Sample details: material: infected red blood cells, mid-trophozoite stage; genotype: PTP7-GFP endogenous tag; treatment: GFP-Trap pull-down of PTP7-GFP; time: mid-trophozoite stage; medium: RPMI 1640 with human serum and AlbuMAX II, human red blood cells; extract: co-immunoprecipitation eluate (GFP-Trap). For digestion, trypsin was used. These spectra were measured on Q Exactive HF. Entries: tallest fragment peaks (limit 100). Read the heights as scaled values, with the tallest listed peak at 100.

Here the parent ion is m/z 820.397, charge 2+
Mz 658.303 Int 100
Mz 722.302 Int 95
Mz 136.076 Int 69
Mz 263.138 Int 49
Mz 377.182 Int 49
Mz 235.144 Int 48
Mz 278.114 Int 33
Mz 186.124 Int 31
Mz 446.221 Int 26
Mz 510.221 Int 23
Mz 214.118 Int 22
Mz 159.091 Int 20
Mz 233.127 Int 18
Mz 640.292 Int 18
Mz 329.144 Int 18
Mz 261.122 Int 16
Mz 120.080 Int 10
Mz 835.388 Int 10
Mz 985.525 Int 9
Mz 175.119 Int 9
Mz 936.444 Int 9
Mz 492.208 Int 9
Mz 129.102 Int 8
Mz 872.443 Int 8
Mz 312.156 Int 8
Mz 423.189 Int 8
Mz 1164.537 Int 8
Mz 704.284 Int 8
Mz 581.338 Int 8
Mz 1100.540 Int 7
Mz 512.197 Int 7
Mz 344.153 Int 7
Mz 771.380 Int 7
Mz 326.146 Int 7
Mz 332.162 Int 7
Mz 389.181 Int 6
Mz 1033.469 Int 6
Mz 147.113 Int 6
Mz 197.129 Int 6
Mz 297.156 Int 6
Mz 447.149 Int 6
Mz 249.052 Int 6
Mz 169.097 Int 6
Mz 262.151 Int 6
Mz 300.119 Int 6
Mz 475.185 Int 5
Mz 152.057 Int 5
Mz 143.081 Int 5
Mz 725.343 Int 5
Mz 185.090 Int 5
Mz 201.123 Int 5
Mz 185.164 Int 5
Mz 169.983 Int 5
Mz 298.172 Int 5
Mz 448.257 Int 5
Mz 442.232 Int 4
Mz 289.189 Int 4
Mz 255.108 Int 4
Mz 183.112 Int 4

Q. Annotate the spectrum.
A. y1 +K = 147.11, y3 +M[Oxidation]E = 423.19, y4 +S = 510.22, y6 +PD = 722.30, y7 +I = 835.39, y8 +T = 936.44, y10 +DL = 1164.54, b2 +VY = 263.14, b3 +N = 377.18, y1-H2O = 129.10, y4-CH4SO = 446.22, y4-H2O = 492.21, y6-CH4SO = 658.30, y6-H2O = 704.28, y9-CH4SO = 985.53, y10-CH4SO = 1100.54, a2 = 235.14, internal NV-CO = 186.12, internal NV = 214.12, internal YN = 278.11, internal PDS = 300.12, internal NVD = 329.14, internal NVDL = 442.23, imm Y = 136.08

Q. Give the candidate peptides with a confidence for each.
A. {"VYNVDLTIPDSM[Oxidation]EK": 0.99}